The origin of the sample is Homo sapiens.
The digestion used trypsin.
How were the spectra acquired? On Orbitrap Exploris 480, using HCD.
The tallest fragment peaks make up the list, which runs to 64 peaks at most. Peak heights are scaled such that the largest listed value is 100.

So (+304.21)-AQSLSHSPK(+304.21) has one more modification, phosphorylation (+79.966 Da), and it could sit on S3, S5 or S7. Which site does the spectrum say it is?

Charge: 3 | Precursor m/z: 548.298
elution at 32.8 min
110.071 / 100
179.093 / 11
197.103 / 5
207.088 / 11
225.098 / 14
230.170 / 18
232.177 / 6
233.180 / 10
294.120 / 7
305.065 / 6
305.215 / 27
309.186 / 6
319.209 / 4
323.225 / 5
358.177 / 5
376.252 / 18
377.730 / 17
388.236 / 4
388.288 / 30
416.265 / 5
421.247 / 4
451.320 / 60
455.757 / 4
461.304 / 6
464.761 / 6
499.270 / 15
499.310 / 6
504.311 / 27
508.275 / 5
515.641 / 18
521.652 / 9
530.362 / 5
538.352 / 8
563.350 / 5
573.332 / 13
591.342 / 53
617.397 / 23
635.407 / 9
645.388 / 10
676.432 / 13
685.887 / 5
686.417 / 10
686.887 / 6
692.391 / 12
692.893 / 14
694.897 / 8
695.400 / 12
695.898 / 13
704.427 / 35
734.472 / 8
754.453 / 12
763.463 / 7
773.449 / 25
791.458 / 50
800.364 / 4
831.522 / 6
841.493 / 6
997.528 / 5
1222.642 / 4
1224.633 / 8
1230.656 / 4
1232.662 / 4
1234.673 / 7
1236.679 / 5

The fragment evidence, b6²⁺ at 464.761 and b5 at 791.458, agrees with S7 but not with S5. Checked against b3 at 591.342, b4 at 704.427 and b5 at 791.458: S7 fits, no fit for S3. The peptide is (+304.21)-AQSLSHS(+79.97)PK(+304.21); the site is S7.

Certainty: 99%
Peaks accounted for:
451.320,y1
376.252,b1
504.311,b2
591.342,b3
704.427,b4
791.458,b5
464.761,b6²⁺
530.362,y2-H2O
617.397,y3-H3PO4
754.453,y4-H3PO4
377.730,y4-H3PO4²⁺
841.493,y5-H3PO4
421.247,y5-H3PO4²⁺
573.332,b3-H2O
686.417,b4-H2O
773.449,b5-H2O
455.757,b6-H2O²⁺
499.270,b7-H3PO4²⁺
563.350,a3
676.432,a4
763.463,a5
515.641,precursor-H3PO4³⁺
197.103,SH-CO internal
207.088,SH-H2O internal
225.098,SH internal
305.065,HS(+79.97) internal
110.071,imm H
305.215,cleaved tag